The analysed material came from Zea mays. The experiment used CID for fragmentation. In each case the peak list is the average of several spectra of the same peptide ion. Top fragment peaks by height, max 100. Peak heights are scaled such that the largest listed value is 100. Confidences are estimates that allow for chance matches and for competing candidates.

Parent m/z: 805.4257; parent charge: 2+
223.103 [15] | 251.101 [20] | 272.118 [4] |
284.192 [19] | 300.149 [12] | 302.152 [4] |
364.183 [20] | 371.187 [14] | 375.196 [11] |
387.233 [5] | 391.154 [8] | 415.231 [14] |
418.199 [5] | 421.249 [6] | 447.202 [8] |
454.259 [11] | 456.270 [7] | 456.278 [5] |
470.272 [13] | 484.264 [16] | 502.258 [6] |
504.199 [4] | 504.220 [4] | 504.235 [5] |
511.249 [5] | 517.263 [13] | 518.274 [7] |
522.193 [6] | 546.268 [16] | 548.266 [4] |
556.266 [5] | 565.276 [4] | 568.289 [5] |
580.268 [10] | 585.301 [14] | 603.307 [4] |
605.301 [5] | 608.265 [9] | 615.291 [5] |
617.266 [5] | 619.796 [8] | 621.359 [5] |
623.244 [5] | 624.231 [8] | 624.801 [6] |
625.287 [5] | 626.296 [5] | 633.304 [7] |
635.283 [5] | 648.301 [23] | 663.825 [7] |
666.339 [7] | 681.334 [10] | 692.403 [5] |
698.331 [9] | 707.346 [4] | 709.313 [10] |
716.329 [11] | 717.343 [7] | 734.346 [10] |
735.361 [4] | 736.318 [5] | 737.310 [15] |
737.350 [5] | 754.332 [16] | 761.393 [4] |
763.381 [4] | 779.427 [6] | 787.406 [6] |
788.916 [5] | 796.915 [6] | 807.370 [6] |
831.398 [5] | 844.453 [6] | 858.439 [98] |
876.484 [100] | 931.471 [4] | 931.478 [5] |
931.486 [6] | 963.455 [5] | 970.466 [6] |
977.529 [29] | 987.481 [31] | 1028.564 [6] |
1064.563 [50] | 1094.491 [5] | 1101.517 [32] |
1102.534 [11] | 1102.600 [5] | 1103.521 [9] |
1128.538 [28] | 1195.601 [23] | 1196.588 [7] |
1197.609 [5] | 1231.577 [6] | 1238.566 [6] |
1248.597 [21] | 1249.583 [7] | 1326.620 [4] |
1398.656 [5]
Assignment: LVAMMSTPSATVFVR [very high]
Bond coverage: 9 of 14; Residues whose order the peaks leave open: L1-A3, T11-V12, F13-R15
Interpreted peaks: b3 = 284.19, VAM internal = 302.15, a4 = 387.23, b4 = 415.23, y3 = 421.25, a5 = 518.27, b5 = 546.27, PSATVF internal = 603.31, a6 = 605.30, b6-H2O = 615.29, y5 = 621.36, b6 = 633.30, y12²⁺ = 663.83, y6 = 692.40, b7-H2O = 716.33, b7-H2O iso1 = 717.34, b7 = 734.35, b7 iso1 = 735.36, y7 = 779.43, p-NH3²⁺ = 796.92, b8 = 831.40, y8 = 876.48, y9 = 977.53, y10 = 1064.56, y11 = 1195.60, y11 iso1 = 1196.59, y11 iso2 = 1197.61, y12 = 1326.62